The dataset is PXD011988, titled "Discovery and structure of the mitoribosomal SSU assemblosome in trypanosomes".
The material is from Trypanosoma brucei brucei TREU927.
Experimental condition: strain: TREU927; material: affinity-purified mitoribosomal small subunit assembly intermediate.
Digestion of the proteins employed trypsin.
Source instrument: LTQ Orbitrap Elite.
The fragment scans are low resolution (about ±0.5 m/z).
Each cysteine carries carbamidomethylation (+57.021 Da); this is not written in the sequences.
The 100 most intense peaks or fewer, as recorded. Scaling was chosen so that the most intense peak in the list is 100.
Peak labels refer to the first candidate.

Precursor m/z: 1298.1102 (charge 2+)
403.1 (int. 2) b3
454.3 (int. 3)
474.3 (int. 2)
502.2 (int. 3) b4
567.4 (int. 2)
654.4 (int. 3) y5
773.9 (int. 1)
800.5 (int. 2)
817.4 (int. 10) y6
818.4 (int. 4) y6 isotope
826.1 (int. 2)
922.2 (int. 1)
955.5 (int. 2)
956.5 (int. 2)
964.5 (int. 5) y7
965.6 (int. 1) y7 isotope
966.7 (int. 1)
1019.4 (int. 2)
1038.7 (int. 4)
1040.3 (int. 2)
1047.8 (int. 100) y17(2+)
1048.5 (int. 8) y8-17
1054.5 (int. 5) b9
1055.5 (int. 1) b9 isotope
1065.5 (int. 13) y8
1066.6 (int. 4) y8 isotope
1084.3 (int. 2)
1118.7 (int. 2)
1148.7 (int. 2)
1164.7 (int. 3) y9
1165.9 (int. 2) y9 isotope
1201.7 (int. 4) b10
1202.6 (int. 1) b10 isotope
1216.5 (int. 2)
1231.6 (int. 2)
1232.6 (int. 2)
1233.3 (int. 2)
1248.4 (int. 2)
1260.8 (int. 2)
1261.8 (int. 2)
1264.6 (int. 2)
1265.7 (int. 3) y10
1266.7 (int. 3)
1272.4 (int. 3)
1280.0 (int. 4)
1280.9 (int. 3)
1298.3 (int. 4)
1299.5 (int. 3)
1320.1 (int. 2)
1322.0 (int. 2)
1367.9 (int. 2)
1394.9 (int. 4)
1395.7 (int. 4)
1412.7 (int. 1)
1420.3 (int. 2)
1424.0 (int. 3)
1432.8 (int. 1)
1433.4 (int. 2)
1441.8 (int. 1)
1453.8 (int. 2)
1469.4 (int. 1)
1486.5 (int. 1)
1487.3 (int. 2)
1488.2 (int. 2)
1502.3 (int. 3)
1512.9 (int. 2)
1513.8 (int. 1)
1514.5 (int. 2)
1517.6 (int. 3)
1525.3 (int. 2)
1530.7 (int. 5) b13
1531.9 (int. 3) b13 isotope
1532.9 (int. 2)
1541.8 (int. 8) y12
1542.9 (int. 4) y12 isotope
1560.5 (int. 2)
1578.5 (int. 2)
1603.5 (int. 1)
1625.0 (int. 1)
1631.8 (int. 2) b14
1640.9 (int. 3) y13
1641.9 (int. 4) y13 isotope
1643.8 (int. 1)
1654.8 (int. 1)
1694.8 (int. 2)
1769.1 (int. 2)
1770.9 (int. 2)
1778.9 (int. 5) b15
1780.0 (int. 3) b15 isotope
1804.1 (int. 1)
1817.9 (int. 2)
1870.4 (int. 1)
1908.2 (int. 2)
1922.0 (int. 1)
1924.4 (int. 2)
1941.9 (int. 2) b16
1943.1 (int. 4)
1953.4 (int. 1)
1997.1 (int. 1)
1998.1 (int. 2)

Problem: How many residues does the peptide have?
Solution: It contains 21 residues.

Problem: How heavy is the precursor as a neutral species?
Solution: 2594.206 Da; that is (m/z − 1.00728) times 2.

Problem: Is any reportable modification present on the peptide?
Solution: None.

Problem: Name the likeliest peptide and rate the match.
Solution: ICEVPPMQVFETVTFYSMFNR
Confidence in the match: 0.99

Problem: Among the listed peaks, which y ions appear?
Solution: y5, y6, y7, y8, y9, y10, y12, y13 and y17.

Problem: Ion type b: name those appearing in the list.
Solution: b3, b4, b9, b10, b13, b14, b15 and b16.

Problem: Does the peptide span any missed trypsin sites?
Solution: Zero missed sites.

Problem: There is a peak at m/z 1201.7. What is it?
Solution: The signal at m/z 1201.7 corresponds to b10, namely the first 10 residues (ICEVPPMQVF), charge 1+.